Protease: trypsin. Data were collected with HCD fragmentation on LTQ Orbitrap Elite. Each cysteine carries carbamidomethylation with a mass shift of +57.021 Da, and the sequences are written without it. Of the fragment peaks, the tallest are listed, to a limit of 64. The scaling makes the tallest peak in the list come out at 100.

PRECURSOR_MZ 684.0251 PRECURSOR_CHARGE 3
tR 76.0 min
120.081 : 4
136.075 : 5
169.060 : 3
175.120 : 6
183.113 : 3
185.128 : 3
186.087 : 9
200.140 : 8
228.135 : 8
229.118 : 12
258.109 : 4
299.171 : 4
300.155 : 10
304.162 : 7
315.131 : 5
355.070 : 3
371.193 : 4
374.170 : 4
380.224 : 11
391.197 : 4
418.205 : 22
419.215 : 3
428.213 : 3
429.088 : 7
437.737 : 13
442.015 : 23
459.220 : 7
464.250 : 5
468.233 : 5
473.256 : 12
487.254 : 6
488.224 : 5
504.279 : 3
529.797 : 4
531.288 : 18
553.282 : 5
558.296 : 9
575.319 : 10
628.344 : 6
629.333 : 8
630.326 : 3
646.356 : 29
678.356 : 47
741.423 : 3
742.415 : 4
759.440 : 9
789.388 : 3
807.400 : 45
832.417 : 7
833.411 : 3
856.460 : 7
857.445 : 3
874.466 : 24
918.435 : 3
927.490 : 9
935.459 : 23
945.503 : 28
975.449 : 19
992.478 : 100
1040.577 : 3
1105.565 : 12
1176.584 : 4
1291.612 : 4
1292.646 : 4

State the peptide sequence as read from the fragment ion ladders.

Charge 3+ and m/z 684.0251 put the neutral mass of the precursor at 2049.053 Da.

y ladder, starting at 19.018 for water plus a proton, read from the C-terminus:
y1 175.120: +156.102 = R
y2 304.162: +129.042 = E
y3 418.205: +114.043 = N
y4 531.288: +113.083 = L/I
y5 678.356: +147.068 = F
y6 807.400: +129.044 = E
y7 935.459: +128.059 = Q
y8 992.478: +57.019 = G
y9 1105.565: +113.087 = L/I
Subtracting the last y ion from MH+: 944.50 = a stretch of undetermined residues

Reading the b ions from the N-terminus, with a proton (1.007) as the start:
b2 228.135: +227.128 = a gap (could be A + R, or L/I + N, or Q + V, in either order)
b3 391.197: +163.062 = Y
b4 504.279: +113.082 = L/I
b5 575.319: +71.040 = A
b6 646.356: +71.037 = A
b7 759.440: +113.084 = L/I
b8 874.466: +115.026 = D
b9 945.503: +71.037 = A

What the steps support is [227.128 Da]YLAALDALGQEFLNER; they leave the rest open. Any L could be I.

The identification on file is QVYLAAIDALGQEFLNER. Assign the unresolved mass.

227.128: QV, 227.127 by calculation
Total: 2049.053 Da calculated, 2049.053 Da from the precursor.

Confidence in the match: 99%
What each peak is: 120.081 is Imm-F; 136.075 is Imm-Y; 175.120 is y1; 185.128 is internal LA; 186.087 is internal GQ; 200.140 is a2; 228.135 is b2; 229.118 is internal ID; 258.109 is internal QE; 299.171 is internal LGQ; 300.155 is internal AID; 304.162 is y2; 315.131 is internal GQE; 371.193 is internal AAID; 374.170 is b3-NH3; 391.197 is b3; 418.205 is y3; 428.213 is internal LGQE; 468.233 is y7^2; 487.254 is b4-NH3; 504.279 is b4; 531.288 is y4; 553.282 is y9^2; 558.296 is b5-NH3; 575.319 is b5; 628.344 is b6-H2O; 629.333 is b6-NH3; 646.356 is b6; 678.356 is y5; 741.423 is b7-H2O; 742.415 is b7-NH3; 759.440 is b7; 789.388 is y6-H2O; 807.400 is y6; 856.460 is b8-H2O; 857.445 is b8-NH3; 874.466 is b8; 918.435 is y7-NH3; 927.490 is b9-H2O; 935.459 is y7; 945.503 is b9; 975.449 is y8-NH3; 992.478 is y8; 1040.577 is b10-H2O; 1105.565 is y9